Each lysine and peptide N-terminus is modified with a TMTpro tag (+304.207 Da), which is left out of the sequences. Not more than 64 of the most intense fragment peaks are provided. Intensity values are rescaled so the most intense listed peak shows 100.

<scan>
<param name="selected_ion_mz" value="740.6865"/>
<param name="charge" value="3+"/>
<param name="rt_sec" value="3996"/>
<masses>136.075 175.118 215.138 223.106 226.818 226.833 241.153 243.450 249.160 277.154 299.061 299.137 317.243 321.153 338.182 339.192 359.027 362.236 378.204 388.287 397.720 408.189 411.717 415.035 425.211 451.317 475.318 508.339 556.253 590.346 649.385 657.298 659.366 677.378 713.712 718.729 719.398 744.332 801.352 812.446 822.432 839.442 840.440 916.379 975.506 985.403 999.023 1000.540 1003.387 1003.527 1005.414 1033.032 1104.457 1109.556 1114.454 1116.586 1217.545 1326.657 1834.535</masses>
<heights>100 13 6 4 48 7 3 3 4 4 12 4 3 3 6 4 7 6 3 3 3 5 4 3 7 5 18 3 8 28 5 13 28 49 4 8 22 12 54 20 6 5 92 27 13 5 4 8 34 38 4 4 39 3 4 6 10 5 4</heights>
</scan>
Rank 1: GIN[Deamidated]SYYLTSDGSTMSYR
Conf.: very high
PTMs: deamidation on N3 | Molecular formula: C90[13C]7H147N21[15N]2O34S | Cleavages seen: 15 of 16
Ion assignments: {"175.12": "y1", "338.18": "y2", "425.21": "y3", "556.25": "y4", "657.30": "y5", "744.33": "y6", "801.35": "y7", "916.38": "y8", "1104.46": "y10", "1217.55": "y11", "362.24": "b1", "475.32": "b2", "590.35": "b3", "677.38": "b4", "840.44": "b5", "1116.59": "b7", "321.15": "y2-NH3", "408.19": "y3-NH3", "985.40": "y9-H2O", "659.37": "b4-H2O", "822.43": "b5-H2O", "649.39": "a4", "812.45": "a5", "215.14": "int LT", "249.16": "int YL-CO", "277.15": "int YL", "378.20": "int YLT", "136.08": "Imm-Y"}

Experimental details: The peptides come from proteins digested with trypsin. The instrument used was Orbitrap Fusion Lumos.